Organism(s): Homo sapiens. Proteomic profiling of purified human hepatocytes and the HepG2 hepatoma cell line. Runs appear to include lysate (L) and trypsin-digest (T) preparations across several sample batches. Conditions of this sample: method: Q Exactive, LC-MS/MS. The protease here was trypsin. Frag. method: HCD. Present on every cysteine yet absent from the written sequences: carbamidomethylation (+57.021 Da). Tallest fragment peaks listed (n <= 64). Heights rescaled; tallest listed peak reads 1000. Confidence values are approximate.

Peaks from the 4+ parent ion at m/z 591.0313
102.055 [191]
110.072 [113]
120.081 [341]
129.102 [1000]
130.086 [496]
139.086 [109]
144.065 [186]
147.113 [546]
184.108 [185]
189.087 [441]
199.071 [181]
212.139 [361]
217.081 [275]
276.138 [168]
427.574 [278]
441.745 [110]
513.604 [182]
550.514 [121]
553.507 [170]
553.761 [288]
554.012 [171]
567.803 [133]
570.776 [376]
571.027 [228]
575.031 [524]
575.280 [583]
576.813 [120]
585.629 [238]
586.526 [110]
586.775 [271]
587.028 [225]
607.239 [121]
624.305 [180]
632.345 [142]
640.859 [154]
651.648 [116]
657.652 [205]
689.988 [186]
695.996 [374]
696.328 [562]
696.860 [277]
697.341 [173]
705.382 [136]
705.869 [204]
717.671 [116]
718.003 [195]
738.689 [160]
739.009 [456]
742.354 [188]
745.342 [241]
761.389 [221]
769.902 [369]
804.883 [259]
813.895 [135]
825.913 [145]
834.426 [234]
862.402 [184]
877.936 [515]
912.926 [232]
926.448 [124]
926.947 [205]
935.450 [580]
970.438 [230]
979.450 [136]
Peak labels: 147.113 -> y1; 441.745 -> y7++; 640.859 -> y10++; 427.574 -> y10+++; 705.382 -> y11++; 769.902 -> y12++; 513.604 -> y12+++; 834.426 -> y13++; 877.936 -> y14++; 585.629 -> y14+++; 935.450 -> y15++; 657.652 -> y16+++; 695.996 -> y17+++; 738.689 -> y18+++; 276.138 -> b2; 607.239 -> b5; 739.009 -> b18+++; 129.102 -> y1-H2O; 130.086 -> y1-NH3; 632.345 -> y10-NH3++; 696.860 -> y11-NH3++; 761.389 -> y12-NH3++; 825.913 -> y13-NH3++; 926.448 -> y15-H2O++; 926.947 -> y15-NH3++; 212.139 -> b2-CH4SO; 575.031 -> precursor-CH4SO++++; 586.526 -> precursor-H2O++++; 586.775 -> precursor-NH3++++; 189.087 -> internal DT-CO; 199.071 -> internal DT-H2O; 217.081 -> internal DT; 102.055 -> E immonium; 120.081 -> F immonium; 575.280 -> precursor-CH4SO++++ M+1; 587.028 -> precursor-NH3++++ M+1; 696.328 -> y17+++ M+1
Candidate peptides:
1) M[+15.9949]KDTDSEEEIREAFRVFDK (confidence 99%)
Calculated mass: 2360.0954 Da
Precursor error: +0.3 ppm
Bonds covered: 11 of 18
Measured neutral mass: 2360.096 Da
Order taken from the database: I10-E12, A13-D18